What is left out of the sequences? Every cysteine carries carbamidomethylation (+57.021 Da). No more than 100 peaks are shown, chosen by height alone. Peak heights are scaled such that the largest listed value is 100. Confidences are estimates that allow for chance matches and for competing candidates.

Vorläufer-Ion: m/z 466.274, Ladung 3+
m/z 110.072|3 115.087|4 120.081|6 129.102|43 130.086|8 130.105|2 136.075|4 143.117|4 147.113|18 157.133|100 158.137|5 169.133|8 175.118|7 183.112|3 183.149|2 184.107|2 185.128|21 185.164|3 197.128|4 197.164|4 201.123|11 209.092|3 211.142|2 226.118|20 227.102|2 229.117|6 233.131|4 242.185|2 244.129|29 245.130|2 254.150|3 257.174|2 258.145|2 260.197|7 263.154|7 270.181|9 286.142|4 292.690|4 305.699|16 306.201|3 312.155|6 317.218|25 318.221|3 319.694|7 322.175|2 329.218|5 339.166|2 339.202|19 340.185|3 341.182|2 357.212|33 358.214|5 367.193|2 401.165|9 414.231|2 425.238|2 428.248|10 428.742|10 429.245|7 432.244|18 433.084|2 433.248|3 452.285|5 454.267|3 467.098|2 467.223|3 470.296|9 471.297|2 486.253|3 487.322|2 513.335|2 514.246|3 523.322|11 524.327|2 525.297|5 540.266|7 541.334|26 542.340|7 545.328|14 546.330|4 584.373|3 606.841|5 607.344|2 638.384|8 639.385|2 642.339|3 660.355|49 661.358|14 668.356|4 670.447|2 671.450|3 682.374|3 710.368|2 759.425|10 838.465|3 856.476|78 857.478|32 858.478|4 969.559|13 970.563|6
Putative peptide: ALDKLPVDLDGLK (secure)
Intensity explained: 79%
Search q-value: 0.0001
Order not shown by the fragments: A1-L2, D3-K4
Marked peaks: 129.102 -> y1-H2O; 130.086 -> y1-NH3; 130.105 -> y1-H2O isotope; 147.113 -> y1; 157.133 -> a2; 158.137 -> a2 isotope; 169.133 -> internal-PV-CO; 183.149 -> internal-LP-CO; 185.128 -> b2; 197.128 -> internal-PV; 201.123 -> internal-LD-CO; 211.142 -> internal-LP; 229.117 -> internal-LD; 242.185 -> y2-H2O; 244.129 -> internal-DK; 245.130 -> internal-DK isotope; 260.197 -> y2; 312.155 -> internal-PVD; 317.218 -> y3; 318.221 -> y3 isotope; 319.694 -> b6^2; 357.212 -> internal-LDK; 358.214 -> internal-LDK isotope; 401.165 -> internal-DLDG; 414.231 -> y4-H2O; 425.238 -> internal-LPVD; 428.248 -> b4; 428.742 -> y8^2; 429.245 -> y8^2 isotope; 432.244 -> y4; 433.248 -> y4 isotope; 454.267 -> internal-DKLP; 470.296 -> internal-LDKL; 471.297 -> internal-LDKL isotope; 513.335 -> a5; 523.322 -> b5-H2O; 524.327 -> b5-H2O isotope; 540.266 -> internal-PVDLD; 541.334 -> b5; 542.340 -> b5 isotope; 545.328 -> y5; 546.330 -> y5 isotope; 606.841 -> y11^2; 607.344 -> y11^2 isotope; 638.384 -> b6; 639.385 -> b6 isotope; 642.339 -> y6-H2O; 660.355 -> y6; 661.358 -> y6 isotope; 759.425 -> y7; 838.465 -> y8-H2O; 856.476 -> y8; 857.478 -> y8 isotope; 858.478 -> y8 2nd isotope; 969.559 -> y9; 970.563 -> y9 isotope

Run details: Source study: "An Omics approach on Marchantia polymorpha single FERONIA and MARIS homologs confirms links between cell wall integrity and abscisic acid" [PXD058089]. The material is from Marchantia polymorpha. The sample: run type: fraction series; material: thallus with rhizoids; pooled conditions: Tak-1, Tak-2, Mpfer-1, Mpmri-1; extract: strong cation exchange fractionation; fraction: SCX fraction 7. Protease used: trypsin. Spectra were acquired by HCD fragmentation; the instrument was Q Exactive Plus.